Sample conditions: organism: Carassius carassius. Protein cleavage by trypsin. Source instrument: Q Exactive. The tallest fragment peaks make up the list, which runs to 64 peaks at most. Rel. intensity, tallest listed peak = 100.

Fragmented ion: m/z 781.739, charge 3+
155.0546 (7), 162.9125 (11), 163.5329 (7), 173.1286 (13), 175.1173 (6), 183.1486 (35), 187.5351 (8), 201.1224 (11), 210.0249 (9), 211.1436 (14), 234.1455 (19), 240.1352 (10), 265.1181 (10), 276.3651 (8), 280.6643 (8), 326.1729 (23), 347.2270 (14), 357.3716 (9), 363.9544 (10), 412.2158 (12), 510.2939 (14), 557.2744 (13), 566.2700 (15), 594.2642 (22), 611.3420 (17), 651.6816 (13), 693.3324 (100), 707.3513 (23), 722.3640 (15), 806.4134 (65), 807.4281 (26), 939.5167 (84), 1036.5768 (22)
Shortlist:
  VGADNHVLPLDC[Carbamidomethyl]ISIQTYLSK [90%]
PTMs: carbamidomethylation on C12 | Calculated mass: 2342.1940 Da | Explained intensity: 68% | Cleavages seen: 8 of 20 | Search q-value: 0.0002
Annotated peaks:
155.0546 7 unknown
162.9125 11 unknown
163.5329 7 unknown
173.1286 13 IS-CO internal
175.1173 6 unknown
183.1486 35 LP-CO internal
187.5351 8 unknown
201.1224 11 IS internal
210.0249 9 unknown
211.1436 14 LP internal
234.1455 19 y_2
240.1352 10 unknown
265.1181 10 TY internal
276.3651 8 unknown
280.6643 8 unknown
326.1729 23 PLD internal
347.2270 14 y_3
357.3716 9 unknown
363.9544 10 unknown
412.2158 12 unknown
510.2939 14 y_4
557.2744 13 unknown
566.2700 15 a_6
594.2642 22 b_6
611.3420 17 y_5
651.6816 13 unknown
693.3324 100 b_7
707.3513 23 unknown
722.3640 15 unknown
806.4134 65 b_8
807.4281 26 unknown
939.5167 84 y_8
1036.5768 22 unknown